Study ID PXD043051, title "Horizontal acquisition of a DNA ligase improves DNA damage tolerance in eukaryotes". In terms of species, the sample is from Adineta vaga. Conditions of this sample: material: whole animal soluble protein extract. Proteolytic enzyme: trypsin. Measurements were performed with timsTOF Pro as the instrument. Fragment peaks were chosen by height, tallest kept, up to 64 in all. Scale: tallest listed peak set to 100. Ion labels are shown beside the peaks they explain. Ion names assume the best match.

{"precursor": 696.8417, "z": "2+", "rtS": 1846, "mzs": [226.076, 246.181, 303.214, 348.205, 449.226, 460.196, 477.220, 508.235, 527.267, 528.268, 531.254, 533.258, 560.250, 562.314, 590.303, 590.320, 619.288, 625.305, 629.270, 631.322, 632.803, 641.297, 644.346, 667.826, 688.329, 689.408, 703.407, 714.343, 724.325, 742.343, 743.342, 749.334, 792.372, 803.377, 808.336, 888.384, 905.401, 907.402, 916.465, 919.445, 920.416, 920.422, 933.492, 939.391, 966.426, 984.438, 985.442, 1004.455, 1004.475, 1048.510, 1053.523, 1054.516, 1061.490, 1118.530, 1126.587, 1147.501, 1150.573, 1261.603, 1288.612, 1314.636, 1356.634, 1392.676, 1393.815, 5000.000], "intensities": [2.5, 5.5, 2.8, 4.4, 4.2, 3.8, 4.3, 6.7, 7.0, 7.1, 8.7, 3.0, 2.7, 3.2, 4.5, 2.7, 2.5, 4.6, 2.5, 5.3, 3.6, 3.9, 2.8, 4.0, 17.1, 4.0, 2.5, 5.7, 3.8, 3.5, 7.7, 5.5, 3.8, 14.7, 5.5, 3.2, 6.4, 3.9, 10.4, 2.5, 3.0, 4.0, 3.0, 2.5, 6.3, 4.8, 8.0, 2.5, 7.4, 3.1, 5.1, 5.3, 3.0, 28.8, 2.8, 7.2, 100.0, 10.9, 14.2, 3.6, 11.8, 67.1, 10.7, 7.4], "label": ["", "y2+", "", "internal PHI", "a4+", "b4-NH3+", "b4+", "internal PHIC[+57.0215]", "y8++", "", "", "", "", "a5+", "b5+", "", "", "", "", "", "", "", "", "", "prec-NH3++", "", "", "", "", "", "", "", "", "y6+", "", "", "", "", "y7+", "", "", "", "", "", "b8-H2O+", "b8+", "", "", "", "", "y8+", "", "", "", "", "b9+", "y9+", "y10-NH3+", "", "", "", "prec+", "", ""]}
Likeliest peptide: NQPHIC[+57.0215]SFYVK
Conf.: 99%
Also possible: none
Modifications: carbamidomethylation on C6
Backbone bonds with an ion: 6 of 10
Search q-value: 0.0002